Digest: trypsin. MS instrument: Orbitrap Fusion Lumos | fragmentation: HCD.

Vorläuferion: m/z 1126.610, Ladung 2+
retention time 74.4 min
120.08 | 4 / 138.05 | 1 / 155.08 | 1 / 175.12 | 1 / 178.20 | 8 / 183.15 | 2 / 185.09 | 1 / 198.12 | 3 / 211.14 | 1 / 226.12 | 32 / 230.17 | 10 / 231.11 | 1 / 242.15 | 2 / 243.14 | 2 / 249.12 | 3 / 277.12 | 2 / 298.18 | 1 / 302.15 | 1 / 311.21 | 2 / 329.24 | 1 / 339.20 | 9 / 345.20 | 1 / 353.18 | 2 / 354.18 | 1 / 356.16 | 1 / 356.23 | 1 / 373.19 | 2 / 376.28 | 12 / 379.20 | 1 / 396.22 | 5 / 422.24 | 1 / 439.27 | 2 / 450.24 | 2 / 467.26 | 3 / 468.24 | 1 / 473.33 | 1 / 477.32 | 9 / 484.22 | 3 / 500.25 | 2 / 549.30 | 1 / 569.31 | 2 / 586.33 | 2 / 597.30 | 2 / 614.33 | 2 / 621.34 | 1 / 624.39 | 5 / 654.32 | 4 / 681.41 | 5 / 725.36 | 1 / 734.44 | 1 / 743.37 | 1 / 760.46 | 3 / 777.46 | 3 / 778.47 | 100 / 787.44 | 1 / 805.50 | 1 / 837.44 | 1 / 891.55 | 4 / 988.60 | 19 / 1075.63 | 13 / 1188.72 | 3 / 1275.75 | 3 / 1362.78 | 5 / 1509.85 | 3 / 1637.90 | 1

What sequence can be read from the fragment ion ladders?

For precursor m/z 1126.610 and charge 2+: neutral mass 2251.205 Da.

Take water plus a proton (19.018) as the start and read the y series from the C-terminus:
y1 376.28: +357.26 = K(+229.16)
y2 477.32: +101.04 = T
y3 624.39: +147.07 = F
y4 681.41: +57.02 = G
y5 778.47: +97.06 = P
y6 891.55: +113.08 = L/I
y7 988.60: +97.05 = P
y8 1075.63: +87.03 = S
y9 1188.72: +113.09 = L/I
y10 1275.75: +87.03 = S
y11 1362.78: +87.03 = S
y12 1509.85: +147.07 = F
y(n) 1637.90: +128.05 = perhaps Q, or A + G (order unknown)
Taking the last y ion from MH+ leaves 614.31 = unidentified residues

Starting from a proton (1.007), the b series reads from the N-terminus:
b2 277.12: +276.11 = perhaps E + F (order unknown)
b(n) 743.37: +466.25 = unidentified residues

The complement of y 1637.90 lies 338.20 from b 277.12: unidentified residues

These steps get as far as <276.11><338.20><128.05>FSSLSPLPGFTK[TMT6plex], leaving the gaps open. Leu and Ile weigh the same, so both are written L.

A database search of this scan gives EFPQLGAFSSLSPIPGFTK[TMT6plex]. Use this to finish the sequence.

EF weighs 276.111, for the gap of 276.11.
PQL weighs 338.195, for the gap of 338.20.
GA weighs 128.059, for the gap of 128.05.
Total: 2251.209 Da calculated, 2251.205 Da from the precursor.

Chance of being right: 99%
Peak labels:
m/z 120.08: Imm-F
m/z 155.08: internal PG
m/z 183.15: internal PI-28
m/z 185.09: internal SP
m/z 198.12: internal PQ-28
m/z 211.14: internal PI
m/z 226.12: internal PQ
m/z 230.17: whole tag
m/z 242.15: internal QL
m/z 249.12: a2
m/z 277.12: b2
m/z 298.18: internal LSP
m/z 302.15: internal PGF
m/z 339.20: internal PQL
m/z 356.16: b3-18
m/z 373.19: internal FPQ
m/z 376.28: y1
m/z 396.22: internal PQLG
m/z 467.26: internal PQLGA
m/z 477.32: y2
m/z 484.22: b4-18
m/z 597.30: b5-18
m/z 614.33: internal PQLGAF
m/z 624.39: y3
m/z 654.32: b6-18
m/z 681.41: y4
m/z 725.36: b7-18
m/z 743.37: b7
m/z 760.46: y5-18
m/z 778.47: y5
m/z 891.55: y6
m/z 988.60: y7
m/z 1075.63: y8
m/z 1188.72: y9
m/z 1275.75: y10
m/z 1362.78: y11
m/z 1509.85: y12
m/z 1637.90: y14